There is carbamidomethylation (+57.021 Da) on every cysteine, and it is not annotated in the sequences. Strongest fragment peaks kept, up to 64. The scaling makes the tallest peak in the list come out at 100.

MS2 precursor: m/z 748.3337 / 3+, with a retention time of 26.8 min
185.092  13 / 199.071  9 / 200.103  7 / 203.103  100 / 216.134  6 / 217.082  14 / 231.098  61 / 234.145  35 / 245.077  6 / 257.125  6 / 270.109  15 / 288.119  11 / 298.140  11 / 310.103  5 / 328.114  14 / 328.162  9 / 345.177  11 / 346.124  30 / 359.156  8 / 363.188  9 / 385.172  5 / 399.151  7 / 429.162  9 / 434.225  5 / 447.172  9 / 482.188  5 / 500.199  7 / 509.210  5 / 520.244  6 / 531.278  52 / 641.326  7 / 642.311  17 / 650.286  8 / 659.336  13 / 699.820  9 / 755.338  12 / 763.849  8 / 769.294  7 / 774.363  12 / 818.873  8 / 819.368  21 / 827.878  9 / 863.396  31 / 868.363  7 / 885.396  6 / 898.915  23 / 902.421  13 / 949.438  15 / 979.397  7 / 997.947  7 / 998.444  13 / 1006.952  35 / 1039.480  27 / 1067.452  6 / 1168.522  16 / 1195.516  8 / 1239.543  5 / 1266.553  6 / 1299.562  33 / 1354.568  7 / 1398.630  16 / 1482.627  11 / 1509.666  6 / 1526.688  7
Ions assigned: 234.15 (y2); 363.19 (y3); 434.23 (y4); 531.28 (y5); 659.34 (y6); 774.36 (y7); 902.42 (y8); 1039.48 (y9); 520.24 (y9++); 1168.52 (y10); 1299.56 (y11); 650.29 (y11++); 1398.63 (y12); 699.82 (y12++); 1526.69 (y13); 763.85 (y13++); 827.88 (y14++); 863.40 (y15++); 898.92 (y16++); 949.44 (y17++); 1006.95 (y18++); 231.10 (b2); 346.12 (b3); 447.17 (b4); 216.13 (y2-H2O); 345.18 (y3-H2O); 641.33 (y6-H2O); 642.31 (y6-NH3); 885.40 (y8-NH3); 1509.67 (y13-NH3); 755.34 (y13-NH3++); 818.87 (y14-H2O++); 819.37 (y14-NH3++); 997.95 (y18-H2O++); 998.44 (y18-NH3++); 328.11 (b3-H2O); 429.16 (b4-H2O); 500.20 (b5-H2O); 203.10 (a2); 199.07 (int. DT-H2O); 200.10 (int. AQ); 217.08 (int. DT); 245.08 (int. ED); 257.13 (int. QQ); 270.11 (int. DTA-H2O); 288.12 (int. DTA); 298.14 (int. PAE); 328.16 (int. AQQ); 359.16 (int. DTAA); 385.17 (int. PAES); 509.21 (int. HQDQ)
Assignment: TEDTAAQQVMEHQDQPAESK
Estimated confidence: 0.99
Other possibilities: none found
Modifications: none | Calculated mass: 2241.9808 Da | Mass error: -0.7 ppm | Backbone bonds with an ion: 17 of 19 | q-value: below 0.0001 | Source protein: HIG1 domain-containing protein (CTHT_0048130, G0SAX4) | Protein positions: 174-193 | Order not fixed by the main ion series: T1-E2, S19-K20

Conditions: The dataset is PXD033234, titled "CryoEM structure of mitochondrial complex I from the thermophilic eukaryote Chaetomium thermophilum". Organism(s): Thermochaetoides thermophila. The protease used was trypsin. Mass spectrometer Orbitrap Fusion Lumos, fragmentation HCD.